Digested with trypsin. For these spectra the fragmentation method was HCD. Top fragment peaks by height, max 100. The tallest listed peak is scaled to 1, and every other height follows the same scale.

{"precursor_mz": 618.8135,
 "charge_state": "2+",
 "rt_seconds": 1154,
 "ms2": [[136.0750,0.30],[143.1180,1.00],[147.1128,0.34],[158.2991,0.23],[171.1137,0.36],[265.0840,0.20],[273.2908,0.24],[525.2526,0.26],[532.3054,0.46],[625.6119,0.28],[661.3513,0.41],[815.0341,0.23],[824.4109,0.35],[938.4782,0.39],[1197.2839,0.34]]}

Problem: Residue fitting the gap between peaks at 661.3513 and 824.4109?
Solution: Here the gap is 163.0596, a match for tyrosine (Y) with its residue mass of 163.0633.

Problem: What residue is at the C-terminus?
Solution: K, lysine.

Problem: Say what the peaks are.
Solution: 147.1128 -> y1 +K | 532.3054 -> y5 | 661.3513 -> y6 +E | 824.4109 -> y7 +Y | 171.1137 -> b2 +AV | 525.2526 -> y9-NH3²⁺ | 143.1180 -> a2 | 136.0750 -> Imm-Y

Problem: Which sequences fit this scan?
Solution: AVQNYELQGSK 99%